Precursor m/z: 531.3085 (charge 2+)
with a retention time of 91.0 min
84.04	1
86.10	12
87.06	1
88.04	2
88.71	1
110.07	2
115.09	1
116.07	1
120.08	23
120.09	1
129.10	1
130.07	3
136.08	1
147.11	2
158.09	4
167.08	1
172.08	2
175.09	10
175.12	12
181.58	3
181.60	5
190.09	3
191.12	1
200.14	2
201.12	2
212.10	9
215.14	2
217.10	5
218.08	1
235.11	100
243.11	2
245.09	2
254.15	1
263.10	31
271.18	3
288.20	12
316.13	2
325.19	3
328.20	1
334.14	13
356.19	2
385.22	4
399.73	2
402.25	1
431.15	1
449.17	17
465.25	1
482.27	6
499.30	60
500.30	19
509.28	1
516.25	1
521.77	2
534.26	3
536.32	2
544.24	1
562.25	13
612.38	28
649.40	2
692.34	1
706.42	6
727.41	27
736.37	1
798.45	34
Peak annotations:
mz,ion
175.12,y1
288.20,y2
536.32,y4
649.40,y5
706.42,y6
243.11,b3
356.19,b4
158.09,y1-NH3
271.18,y2-NH3
328.20,a4
86.10,L/I immonium
87.06,N immonium
120.08,F immonium
Suggested sequence: AGNLGLTFLR
Reliability: 85%
Other contenders: anything else - 15%
Chemical formula: C48H80N14O13; Calculated monoisotopic mass: 1060.6029 Da; From protein: N-acetylmuramoyl-L-alanine amidase (PGLYRP2, Q96PD5); Residues: 224-233; Organism: Homo sapiens; Measured neutral mass: 1060.602 Da; Cleavage: one end was not made by the enzyme; Residues whose order the peaks leave open: A1-N3, T7-F8

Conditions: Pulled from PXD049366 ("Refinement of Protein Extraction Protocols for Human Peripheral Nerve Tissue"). Species sampled: Homo sapiens. Conditions of this sample: material: sural nerve tissue, fresh frozen; extract: RIPA buffer then 8 M urea, Bullet Blender; dose: 10000 µg tissue. For digestion, trypsin was used. The instrument was Orbitrap Eclipse, and the fragmentation method was HCD.